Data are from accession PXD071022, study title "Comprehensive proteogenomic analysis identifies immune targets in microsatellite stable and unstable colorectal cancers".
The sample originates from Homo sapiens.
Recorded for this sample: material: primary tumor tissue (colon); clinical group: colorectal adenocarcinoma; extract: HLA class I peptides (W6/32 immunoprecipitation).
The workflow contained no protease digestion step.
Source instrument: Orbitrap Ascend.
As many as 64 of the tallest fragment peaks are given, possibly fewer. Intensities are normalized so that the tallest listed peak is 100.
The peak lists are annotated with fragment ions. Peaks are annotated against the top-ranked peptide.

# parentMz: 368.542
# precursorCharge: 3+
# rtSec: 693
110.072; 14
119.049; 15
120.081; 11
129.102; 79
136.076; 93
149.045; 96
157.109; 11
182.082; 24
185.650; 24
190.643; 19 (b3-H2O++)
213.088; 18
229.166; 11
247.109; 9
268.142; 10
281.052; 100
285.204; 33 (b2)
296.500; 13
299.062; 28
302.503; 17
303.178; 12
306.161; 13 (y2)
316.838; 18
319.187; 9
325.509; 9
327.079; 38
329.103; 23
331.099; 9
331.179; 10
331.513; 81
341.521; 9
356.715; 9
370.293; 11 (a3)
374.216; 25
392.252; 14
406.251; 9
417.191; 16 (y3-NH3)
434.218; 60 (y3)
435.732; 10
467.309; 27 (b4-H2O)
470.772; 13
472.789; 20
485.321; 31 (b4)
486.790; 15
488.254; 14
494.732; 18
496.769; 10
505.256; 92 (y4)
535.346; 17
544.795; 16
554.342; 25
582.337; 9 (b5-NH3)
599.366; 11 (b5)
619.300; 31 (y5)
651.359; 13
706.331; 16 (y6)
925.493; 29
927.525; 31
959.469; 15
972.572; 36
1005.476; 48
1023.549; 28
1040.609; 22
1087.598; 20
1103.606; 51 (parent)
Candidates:
- RKISNAQRM, very strong
PTMs: none | Formula: C44H82N18O13S | Intensity explained: 25% | Backbone bonds with an ion: 6 of 8 | From protein: Guanylyl cyclase C (GUCY2C, P25092) | Protein positions: 107-115 | Residues whose order the peaks leave open: R1-K2, R8-M9